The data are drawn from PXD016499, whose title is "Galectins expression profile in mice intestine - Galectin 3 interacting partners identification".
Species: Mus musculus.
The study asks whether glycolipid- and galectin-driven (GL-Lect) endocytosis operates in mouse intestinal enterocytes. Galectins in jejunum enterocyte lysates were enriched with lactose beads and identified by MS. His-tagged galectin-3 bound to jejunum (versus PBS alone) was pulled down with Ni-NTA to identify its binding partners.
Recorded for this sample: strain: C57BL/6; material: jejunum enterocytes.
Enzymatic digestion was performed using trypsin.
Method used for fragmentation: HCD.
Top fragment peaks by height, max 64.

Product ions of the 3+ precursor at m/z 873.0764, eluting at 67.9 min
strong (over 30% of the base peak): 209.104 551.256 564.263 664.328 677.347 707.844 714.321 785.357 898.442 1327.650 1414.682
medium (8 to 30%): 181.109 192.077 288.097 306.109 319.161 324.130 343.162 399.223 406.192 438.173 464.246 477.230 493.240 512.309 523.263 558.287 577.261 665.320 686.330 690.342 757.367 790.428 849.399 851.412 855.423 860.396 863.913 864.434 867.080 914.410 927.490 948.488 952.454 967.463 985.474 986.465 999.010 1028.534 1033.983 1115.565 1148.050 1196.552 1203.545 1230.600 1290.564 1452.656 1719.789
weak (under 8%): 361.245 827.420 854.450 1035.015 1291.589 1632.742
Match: AHDGGIYAISW(+31.99)SPDSTHLLSASGDK
Reliability: high, 90%
Modifications: dioxidation on W11; Calculated mass: 2616.2092 Da; Mass error: -0.7 ppm; Backbone bonds with an ion: 21 of 24; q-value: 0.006; From protein: WD repeat-containing protein 1 (Wdr1, O88342); Residues: 232-256; Measured neutral mass: 2616.207 Da
Explained peaks: a2 (181.109), b2 (209.104), internal-SW(+31.99)-H2O (288.097), internal-SW(+31.99) (306.109), y3 (319.161), b3 (324.130), internal-DGGI (343.162), y4 (406.192), b5 (438.173), y9++ (464.246), y5 (477.230), b10++ (493.240), a6 (523.263), b6 (551.256), y11++ (558.287), y6 (564.263), y13++ (664.328), y7 (677.347), a7 (686.330), y14++ (707.844), b7 (714.321), a8 (757.367), b8 (785.357), y8 (790.428), y24+++ (849.399), y16++ (860.396), precursor-H2O+++ (867.080), b9 (898.442), y9 (927.490), y18++ (952.454), b10-H2O (967.463), b10 (985.474), y10 (1028.534), y19++ (1033.983), y11 (1115.565), y23-NH3++ (1196.552), b11 (1203.545), y12 (1230.600), b12 (1290.564), y13 (1327.650), y14 (1414.682), y15 (1632.742), y16 (1719.789)